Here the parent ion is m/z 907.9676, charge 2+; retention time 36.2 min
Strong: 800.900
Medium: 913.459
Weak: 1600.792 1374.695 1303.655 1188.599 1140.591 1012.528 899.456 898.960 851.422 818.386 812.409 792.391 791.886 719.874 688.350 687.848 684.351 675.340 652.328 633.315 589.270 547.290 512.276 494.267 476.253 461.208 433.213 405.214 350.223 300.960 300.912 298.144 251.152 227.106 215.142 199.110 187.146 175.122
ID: LTPEAYQVTQHAATER (very strong, 99%)
Bonds covered: 13 of 15; Measured neutral mass: 1813.921 Da
Fragment matches:
m/z 175.122: y1
m/z 187.146: a2
m/z 199.110: internal TP
m/z 215.142: b2
m/z 227.106: internal PE
m/z 298.144: internal PEA
m/z 405.214: y3
m/z 461.208: internal PEAY
m/z 476.253: y4
m/z 494.267: b5-18
m/z 512.276: b5
m/z 547.290: y5
m/z 589.270: internal PEAYQ
m/z 652.328: y11^2+
m/z 675.340: b6
m/z 684.351: y6
m/z 687.848: y12^2+
m/z 688.350: y12^2+ isotope
m/z 791.886: y14-18^2+
m/z 792.391: y14-17^2+
m/z 800.900: y14^2+
m/z 812.409: y7
m/z 851.422: y15^2+
m/z 898.960: parent-18^2+
m/z 899.456: parent-17^2+
m/z 913.459: y8
m/z 1012.528: y9
m/z 1140.591: y10
m/z 1303.655: y11
m/z 1374.695: y12
m/z 1600.792: y14

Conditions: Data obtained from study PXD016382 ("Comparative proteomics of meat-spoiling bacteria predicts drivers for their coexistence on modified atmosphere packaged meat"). The sample: material: bacterial cells; medium: meat simulation medium; time: exponential growth phase. Proteins were subjected to digestion with trypsin. The mass spectrometer used was Q Exactive HF-X, with HCD as the fragmentation method.